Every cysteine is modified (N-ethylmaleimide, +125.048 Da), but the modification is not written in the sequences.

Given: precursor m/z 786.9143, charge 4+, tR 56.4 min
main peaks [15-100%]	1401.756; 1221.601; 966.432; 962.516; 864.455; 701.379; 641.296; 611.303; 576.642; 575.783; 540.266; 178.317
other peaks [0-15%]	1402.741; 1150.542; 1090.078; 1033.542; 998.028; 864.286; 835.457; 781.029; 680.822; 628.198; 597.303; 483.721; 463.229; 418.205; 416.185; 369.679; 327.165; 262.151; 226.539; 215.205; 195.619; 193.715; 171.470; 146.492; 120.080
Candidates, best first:
1) SRGN(+0.98)GPAPPMLAAPVPTQPATSGGLRPPSPHK	fairly high, 85%
PTMs: deamidation on N4
Chemical formula: C137H222N42O41S
Calculated mass: 3143.6298 Da
Share of listed intensity explained: 81%
Bonds covered: 10 of 31
Observed mass: 3143.628 Da
Order not fixed by the main ion series: S1-N4, G5-A7, P14-V15, P16-Q18, P19-K32
Peaks accounted for: y14 1401.756; y14(2+) 701.379; y17(2+) 864.455; y17(3+) 576.642; y19(2+) 962.516; y20(2+) 998.028; y21(2+) 1033.542; y22(2+) 1090.078; y25(3+) 835.457; b4 416.185; b7 641.296; b8(2+) 369.679; b9(2+) 418.205; b10 966.432; b10(2+) 483.721; b11(2+) 540.266; b12 1150.542; b12(2+) 575.783; b13 1221.601; b13(2+) 611.303; internal PTQ 327.165

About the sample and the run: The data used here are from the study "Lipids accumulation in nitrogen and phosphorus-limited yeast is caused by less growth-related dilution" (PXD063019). Species listed for the study: Yarrowia lipolytica and Rhodotorula toruloides. Proteolysis was carried out with trypsin. Fragmentation technique: HCD.